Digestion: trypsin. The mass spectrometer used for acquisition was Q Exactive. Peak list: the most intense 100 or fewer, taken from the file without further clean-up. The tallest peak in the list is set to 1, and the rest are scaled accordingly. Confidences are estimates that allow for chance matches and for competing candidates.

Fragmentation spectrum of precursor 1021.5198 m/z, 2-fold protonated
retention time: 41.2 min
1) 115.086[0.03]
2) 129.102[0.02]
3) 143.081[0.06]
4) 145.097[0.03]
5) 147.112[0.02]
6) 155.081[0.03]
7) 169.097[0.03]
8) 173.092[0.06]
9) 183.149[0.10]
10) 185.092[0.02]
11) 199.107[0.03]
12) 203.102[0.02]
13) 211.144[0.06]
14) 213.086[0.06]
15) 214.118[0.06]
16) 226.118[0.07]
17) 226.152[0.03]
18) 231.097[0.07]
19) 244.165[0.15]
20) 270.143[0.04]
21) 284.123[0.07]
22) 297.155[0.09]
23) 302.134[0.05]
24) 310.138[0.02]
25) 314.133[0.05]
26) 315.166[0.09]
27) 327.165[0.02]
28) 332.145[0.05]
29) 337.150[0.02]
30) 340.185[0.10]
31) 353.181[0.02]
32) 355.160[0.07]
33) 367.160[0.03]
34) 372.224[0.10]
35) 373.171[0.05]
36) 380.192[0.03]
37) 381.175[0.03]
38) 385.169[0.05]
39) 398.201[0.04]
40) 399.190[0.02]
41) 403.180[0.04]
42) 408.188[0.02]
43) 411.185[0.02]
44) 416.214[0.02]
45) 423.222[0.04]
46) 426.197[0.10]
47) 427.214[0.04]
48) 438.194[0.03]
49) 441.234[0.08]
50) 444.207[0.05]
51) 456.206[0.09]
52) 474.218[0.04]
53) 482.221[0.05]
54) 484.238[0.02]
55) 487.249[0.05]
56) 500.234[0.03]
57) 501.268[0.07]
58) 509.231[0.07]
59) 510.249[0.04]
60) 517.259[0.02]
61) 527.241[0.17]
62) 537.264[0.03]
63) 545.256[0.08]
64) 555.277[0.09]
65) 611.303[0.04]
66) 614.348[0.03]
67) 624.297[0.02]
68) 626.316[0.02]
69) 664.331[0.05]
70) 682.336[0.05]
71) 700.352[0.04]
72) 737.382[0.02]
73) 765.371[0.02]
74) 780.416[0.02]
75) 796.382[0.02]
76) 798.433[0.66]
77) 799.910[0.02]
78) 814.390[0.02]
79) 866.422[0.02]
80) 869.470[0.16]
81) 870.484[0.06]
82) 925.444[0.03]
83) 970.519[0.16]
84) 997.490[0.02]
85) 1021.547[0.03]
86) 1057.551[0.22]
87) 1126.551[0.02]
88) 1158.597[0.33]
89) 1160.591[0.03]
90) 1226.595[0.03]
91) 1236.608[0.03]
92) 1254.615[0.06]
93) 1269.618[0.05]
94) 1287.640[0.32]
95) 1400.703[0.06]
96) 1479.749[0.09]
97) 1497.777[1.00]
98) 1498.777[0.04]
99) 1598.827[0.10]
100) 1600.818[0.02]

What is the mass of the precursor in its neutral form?
2041.025 Da, where the mass equals 2 times (m/z − 1.00728).

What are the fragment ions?
m/z 115.086: a2+
m/z 129.102: y1-H2O+
m/z 143.081: b2+
m/z 145.097: int(AT-CO)
m/z 147.112: y1+
m/z 155.081: int(AT-H2O)
m/z 169.097: int(AP)
m/z 173.092: int(AT)
m/z 183.149: int(PI-CO)
m/z 185.092: int(PS)
m/z 199.107: int(TP)
m/z 203.102: int(TE-CO)
m/z 211.144: int(PI)
m/z 213.086: int(TE-H2O)
m/z 214.118: b3+
m/z 226.118: int(GAP)
m/z 226.152: y2-H2O+
m/z 231.097: int(TE)
m/z 244.165: y2+
m/z 270.143: int(TAP)
m/z 284.123: int(ATE-H2O)
m/z 297.155: b4-H2O+
m/z 302.134: int(ATE)
m/z 314.133: int(TET-H2O)
m/z 315.166: b4+
m/z 332.145: int(TET)
m/z 340.185: int(PIE)
m/z 355.160: int(EGAP)
m/z 372.224: y4+
m/z 373.171: int(AATE)
m/z 403.180: int(ATET)
m/z 416.214: a5+
m/z 426.197: b5-H2O+
m/z 427.214: int(PSLE)
m/z 441.234: int(ETPI)
m/z 444.207: b5+
m/z 484.238: y5-NH3+
m/z 501.268: y5+
m/z 517.259: a6+
m/z 527.241: b6-H2O+
m/z 545.256: b6+
m/z 555.277: int(PSLEGA)
m/z 614.348: y6+
m/z 624.297: b7-H2O+
m/z 737.382: b8-H2O+
m/z 780.416: y8-H2O+
m/z 798.433: y8+
m/z 799.910: y16++
m/z 866.422: b9-H2O+
m/z 869.470: y9+
m/z 970.519: y10+
m/z 1057.551: y11+
m/z 1158.597: y12+
m/z 1226.595: b13-H2O+
m/z 1269.618: y13-H2O+
m/z 1287.640: y13+
m/z 1497.777: y15+
m/z 1498.777: y15+ M+1
m/z 1598.827: y16+

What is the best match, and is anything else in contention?
AAATETPIETSTAPSLEGAPK
Probability correct: 99%
Alternatives: n/a

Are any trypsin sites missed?
Zero missed sites.